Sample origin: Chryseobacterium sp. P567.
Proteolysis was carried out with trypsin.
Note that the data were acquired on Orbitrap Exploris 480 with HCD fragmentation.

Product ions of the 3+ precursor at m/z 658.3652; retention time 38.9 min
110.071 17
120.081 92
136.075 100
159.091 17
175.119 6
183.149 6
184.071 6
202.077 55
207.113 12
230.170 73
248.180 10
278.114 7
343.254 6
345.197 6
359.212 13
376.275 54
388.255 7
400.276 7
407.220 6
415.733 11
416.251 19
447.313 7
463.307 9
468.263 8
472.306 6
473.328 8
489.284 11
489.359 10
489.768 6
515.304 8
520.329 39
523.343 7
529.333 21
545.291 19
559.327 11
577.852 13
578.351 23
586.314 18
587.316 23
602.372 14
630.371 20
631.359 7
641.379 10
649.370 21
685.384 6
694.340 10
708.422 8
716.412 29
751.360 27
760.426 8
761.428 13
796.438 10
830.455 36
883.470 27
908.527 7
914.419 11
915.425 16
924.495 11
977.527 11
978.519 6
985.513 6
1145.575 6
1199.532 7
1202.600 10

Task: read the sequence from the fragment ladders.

The precursor's neutral mass is 1972.074 Da, given m/z 658.3652 and charge 3+.

The y ions, taken from the C-terminus, build up from water plus a proton (19.018):
y1 376.275: +357.257 = K(+229.16)
y2 463.307: +87.032 = S
y3 520.329: +57.022 = G
y4 649.370: +129.041 = E
y5 796.438: +147.068 = F
y6 883.470: +87.032 = S
What is left from the last y ion to MH+: 1089.61 = a stretch of undetermined residues

b-ion ladder, read starting at the N-terminus, from a single proton (1.007):
b(n) 489.284: +488.277 = a gap that fits C(+57.02) + V, or M + Q, after taking off the terminal +229.16 (order open)
b(n) 602.372: +113.088 = L/I
b(n) 716.412: +114.040 = N
b(n) 830.455: +114.043 = N
b(n) 977.527: +147.072 = F

b 977.527 plus y 883.470 differs from the neutral mass plus two protons by 113.09 = L/I

That gives (488.277 Da)LNNFLSFEGSK(tmt); these steps do not settle the rest. Any L could be I.

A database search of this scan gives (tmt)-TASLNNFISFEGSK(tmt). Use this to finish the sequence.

(tmt)-TAS weighs 488.280, for the gap of 488.277.
Peptide mass: 1972.067 Da (calculated).

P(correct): 0.99
Peak annotations: 120.08 is imm(F) | 230.17 is intact tag | 376.28 is y1 | 463.31 is y2 | 489.28 is b3 | 520.33 is y3 | 602.37 is b4 | 631.36 is y4-H2O | 649.37 is y4 | 716.41 is b5 | 796.44 is y5 | 830.46 is b6 | 883.47 is y6 | 977.53 is b7